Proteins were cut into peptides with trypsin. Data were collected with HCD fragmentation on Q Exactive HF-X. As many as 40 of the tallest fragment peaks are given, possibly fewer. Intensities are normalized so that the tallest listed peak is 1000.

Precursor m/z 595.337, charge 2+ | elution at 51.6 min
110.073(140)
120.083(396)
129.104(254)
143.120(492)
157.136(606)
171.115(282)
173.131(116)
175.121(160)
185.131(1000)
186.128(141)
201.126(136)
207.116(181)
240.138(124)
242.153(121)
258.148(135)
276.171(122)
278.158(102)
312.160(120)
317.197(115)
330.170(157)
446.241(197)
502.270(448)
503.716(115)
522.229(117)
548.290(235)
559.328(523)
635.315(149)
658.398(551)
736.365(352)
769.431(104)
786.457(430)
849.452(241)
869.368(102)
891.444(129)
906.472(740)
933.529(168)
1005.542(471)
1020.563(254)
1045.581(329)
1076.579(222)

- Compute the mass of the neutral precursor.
  1188.659 Da, the result of (m/z minus 1.00728) times 2.

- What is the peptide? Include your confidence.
    IAVGLTLDEMK	99%

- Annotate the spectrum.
  y1-H2O+ at 129.104; a2+ at 157.136; b2+ at 185.131; y2+ at 278.158; int. TLD-H2O at 312.160; int. TLD at 330.170; y4+ at 522.229; y5+ at 635.315; y6+ at 736.365; y7+ at 849.452; y8+ at 906.472; y9+ at 1005.542; y10+ at 1076.579
Likely also present: GLSFQVIEAAR, charge 2, m/z 595.84; its peaks: b2+ at 171.115; y1+ at 175.121; b3+ at 258.148; y3+ at 317.197; y4+ at 446.241; y5+ at 559.328; y6+ at 658.398; y7+ at 786.457; y8+ at 933.529; y9+ at 1020.563